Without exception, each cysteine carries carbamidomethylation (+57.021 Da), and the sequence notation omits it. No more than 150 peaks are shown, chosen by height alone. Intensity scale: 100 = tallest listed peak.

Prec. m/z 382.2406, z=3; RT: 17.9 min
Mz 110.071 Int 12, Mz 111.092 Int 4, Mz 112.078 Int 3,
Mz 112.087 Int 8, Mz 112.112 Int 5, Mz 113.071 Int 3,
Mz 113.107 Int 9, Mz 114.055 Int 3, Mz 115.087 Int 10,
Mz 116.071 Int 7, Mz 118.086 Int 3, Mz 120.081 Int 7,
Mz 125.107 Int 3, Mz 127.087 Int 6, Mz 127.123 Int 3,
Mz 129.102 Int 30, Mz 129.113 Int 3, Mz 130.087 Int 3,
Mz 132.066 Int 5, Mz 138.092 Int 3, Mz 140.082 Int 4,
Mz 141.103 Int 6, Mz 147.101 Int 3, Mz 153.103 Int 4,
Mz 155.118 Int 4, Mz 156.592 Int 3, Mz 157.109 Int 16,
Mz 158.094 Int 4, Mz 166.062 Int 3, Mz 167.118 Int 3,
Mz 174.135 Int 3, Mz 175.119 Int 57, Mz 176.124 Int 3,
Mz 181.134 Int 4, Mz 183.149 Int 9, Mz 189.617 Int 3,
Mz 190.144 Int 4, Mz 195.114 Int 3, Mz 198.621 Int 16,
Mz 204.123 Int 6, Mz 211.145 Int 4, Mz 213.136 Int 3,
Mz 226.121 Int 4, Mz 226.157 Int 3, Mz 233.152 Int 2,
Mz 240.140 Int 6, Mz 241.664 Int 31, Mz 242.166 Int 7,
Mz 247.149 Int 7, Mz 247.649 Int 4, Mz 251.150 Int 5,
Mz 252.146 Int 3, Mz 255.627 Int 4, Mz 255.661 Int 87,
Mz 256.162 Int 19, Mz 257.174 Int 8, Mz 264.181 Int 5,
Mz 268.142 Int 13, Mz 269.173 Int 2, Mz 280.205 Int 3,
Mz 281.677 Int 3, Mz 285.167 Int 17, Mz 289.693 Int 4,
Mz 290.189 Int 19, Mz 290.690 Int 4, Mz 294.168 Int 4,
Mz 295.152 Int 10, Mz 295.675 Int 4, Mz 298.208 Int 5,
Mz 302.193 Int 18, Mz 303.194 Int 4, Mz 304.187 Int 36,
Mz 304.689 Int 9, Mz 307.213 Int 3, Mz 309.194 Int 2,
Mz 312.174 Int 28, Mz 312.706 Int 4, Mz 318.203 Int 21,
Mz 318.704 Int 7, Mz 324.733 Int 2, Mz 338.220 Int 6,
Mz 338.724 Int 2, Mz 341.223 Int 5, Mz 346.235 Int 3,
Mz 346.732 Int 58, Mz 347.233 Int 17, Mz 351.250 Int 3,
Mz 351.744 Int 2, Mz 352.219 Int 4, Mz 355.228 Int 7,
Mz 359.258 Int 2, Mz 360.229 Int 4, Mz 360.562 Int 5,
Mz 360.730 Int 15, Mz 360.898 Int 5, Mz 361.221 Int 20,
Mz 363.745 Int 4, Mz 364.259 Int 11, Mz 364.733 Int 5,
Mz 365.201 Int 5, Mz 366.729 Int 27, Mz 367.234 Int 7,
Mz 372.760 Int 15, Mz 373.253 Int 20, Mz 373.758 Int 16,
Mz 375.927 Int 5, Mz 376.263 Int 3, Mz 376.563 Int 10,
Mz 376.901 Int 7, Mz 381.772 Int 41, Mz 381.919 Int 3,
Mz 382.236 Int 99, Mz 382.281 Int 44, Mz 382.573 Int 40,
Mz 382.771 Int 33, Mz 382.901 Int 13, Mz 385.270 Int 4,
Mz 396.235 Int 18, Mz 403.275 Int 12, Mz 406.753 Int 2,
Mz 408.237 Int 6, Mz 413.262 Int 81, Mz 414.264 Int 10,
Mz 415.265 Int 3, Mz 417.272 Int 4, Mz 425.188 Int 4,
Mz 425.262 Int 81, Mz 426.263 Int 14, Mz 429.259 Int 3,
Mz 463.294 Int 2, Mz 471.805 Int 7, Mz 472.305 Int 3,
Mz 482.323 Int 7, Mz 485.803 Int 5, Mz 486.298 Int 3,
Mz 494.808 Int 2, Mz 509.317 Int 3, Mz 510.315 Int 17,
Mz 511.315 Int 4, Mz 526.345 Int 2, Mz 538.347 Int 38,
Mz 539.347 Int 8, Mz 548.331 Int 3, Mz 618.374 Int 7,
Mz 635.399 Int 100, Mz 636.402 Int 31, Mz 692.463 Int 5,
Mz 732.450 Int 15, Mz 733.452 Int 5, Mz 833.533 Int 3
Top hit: RQKPPIIHR
Est. probability: 99%
Precursor error: +0.9 ppm
Observed mass: 1143.700 Da
Residues whose order the peaks leave open: none
Ion assignments: 110.071 is immonium H, 112.087 is immonium R-NH3, 129.113 is a1+, 156.592 is y2++, 157.109 is y1-H2O+, 158.094 is y1-NH3+, 167.118 is PP-CO internal, 175.119 is y1+, 176.124 is y1+ isotope, 183.149 is PI-CO internal, 195.114 is PP internal, 198.621 is b3-NH3++, 211.145 is PI internal, 213.136 is y3++, 226.157 is KP internal, 247.149 is b4-NH3++, 247.649 is b4-NH3++ isotope, 251.150 is IH internal, 255.661 is b4++, 256.162 is b4++ isotope, 257.174 is a2+, 268.142 is b2-NH3+, 285.167 is b2+, 294.168 is y2-H2O+, 295.152 is y2-NH3+, 295.675 is b5-NH3++, 304.187 is b5++, 304.689 is b5++ isotope, 318.203 is y5++, 318.704 is y5++ isotope, 352.219 is b6-NH3++, 360.730 is b6++, 366.729 is y6++, 367.234 is y6++ isotope, 376.563 is parent-NH3+++, 376.901 is parent-NH3+++ isotope, 385.270 is a3+, 396.235 is b3-NH3+, 408.237 is y3-NH3+, 413.262 is b3+, 414.264 is b3+ isotope, 415.265 is b3+ 2nd isotope, 417.272 is b7++, 425.262 is y3+, 426.263 is y3+ isotope, 482.323 is a4+, 485.803 is b8++, 486.298 is y8-NH3++, 494.808 is y8++, 510.315 is b4+, 511.315 is b4+ isotope, 538.347 is y4+, 539.347 is y4+ isotope, 618.374 is y5-NH3+, 635.399 is y5+, 636.402 is y5+ isotope, 732.450 is y6+, 733.452 is y6+ isotope, 833.533 is b7+

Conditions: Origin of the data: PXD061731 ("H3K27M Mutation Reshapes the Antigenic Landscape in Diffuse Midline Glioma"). This one is from Homo sapiens. The sample: strain: BT245; material: cells; genotype: H3K27M knockout (mutant H3F3A allele disrupted); health: diffuse midline glioma, H3K27-altered; treatment: untreated; medium: tumour stem medium; extract: HLA class I immunoprecipitation (W6/32). Proteolytic digestion was not part of the sample preparation. Spectra were acquired by HCD fragmentation; the instrument was Orbitrap Exploris 480.